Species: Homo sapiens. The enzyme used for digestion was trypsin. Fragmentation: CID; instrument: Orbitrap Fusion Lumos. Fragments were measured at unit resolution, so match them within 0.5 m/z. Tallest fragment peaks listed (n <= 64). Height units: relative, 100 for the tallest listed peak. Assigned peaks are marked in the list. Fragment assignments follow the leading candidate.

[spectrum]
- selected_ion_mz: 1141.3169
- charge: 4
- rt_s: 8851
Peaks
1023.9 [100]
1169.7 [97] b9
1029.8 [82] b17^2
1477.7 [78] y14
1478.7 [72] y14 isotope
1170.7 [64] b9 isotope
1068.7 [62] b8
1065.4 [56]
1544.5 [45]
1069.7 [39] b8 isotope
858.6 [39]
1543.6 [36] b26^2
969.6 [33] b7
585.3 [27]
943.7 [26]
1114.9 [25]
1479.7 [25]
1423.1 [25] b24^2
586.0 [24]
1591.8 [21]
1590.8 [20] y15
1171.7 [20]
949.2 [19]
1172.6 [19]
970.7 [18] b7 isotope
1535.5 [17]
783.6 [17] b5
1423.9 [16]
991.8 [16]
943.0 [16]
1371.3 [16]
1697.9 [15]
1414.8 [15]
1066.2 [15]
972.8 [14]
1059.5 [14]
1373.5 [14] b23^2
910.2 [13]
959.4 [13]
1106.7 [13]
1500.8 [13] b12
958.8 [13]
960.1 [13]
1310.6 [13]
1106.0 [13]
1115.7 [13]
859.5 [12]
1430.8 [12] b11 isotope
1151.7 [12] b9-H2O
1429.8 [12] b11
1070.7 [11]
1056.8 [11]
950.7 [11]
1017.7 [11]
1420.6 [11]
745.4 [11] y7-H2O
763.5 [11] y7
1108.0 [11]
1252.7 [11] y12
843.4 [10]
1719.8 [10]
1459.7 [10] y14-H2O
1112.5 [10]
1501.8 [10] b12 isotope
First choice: (+229.16)-VLLLDGEVTPYANTNNNAVDC(+57.02)NQVQLPQSDSSLQSLETSV - 90%
PTMs: a TMT 6/10/11-plex tag on the N-terminus and carbamidomethylation on C21
Calculated mass: 4561.2333 Da
Mass error: +1.1 ppm
Matched intensity: 48%
Backbone bonds with an ion: 13 of 39
Observed mass: 4561.238 Da
Residues whose order the peaks leave open: V1-D5, G6-E7, P10-Y11, N13-N17, A18-Q23, P27-Q28, S29-L33, Q34-V40